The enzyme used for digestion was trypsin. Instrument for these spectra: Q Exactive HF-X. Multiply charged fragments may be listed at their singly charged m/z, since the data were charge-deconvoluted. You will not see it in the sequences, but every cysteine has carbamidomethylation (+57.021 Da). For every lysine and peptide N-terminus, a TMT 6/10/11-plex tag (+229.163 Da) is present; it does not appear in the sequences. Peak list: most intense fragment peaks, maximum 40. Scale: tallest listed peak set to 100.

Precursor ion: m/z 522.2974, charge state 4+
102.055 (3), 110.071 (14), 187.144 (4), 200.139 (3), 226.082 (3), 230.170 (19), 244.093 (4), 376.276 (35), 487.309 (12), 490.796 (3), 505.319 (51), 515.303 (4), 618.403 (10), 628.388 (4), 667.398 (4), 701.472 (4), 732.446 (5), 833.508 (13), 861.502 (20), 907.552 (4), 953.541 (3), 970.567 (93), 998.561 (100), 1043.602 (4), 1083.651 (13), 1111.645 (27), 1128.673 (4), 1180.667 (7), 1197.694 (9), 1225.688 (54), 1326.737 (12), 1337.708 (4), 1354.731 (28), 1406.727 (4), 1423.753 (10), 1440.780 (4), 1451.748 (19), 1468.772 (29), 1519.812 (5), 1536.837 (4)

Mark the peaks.
376.276 [y_1 +K], 505.319 [y_2 +E], 618.403 [y_3 +I], 732.446 [y_4 +N], 701.472 [b_2 +KN], 861.502 [b_3 +C], 998.561 [b_4 +H], 1111.645 [b_5 +L], 1225.688 [b_6 +N], 1354.731 [b_7 +E], 1468.772 [b_8 +N], 487.309 [y_2-H2O], 1337.708 [b_7-NH3], 1451.748 [b_8-NH3], 833.508 [a_3], 970.567 [a_4], 1083.651 [a_5], 1197.694 [a_6], 1326.737 [a_7], 1440.780 [a_8], 226.082 [internal-NE-H2O], 244.093 [internal-NE], 102.055 [imm(E)], 110.071 [imm(H)], 230.170 [intact tag]

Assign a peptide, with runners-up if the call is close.
KNCHLNENIEK
Chance of being right: 0.99

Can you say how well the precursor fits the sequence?
The deviation from the calculated m/z of 522.2975 is -0.2 ppm.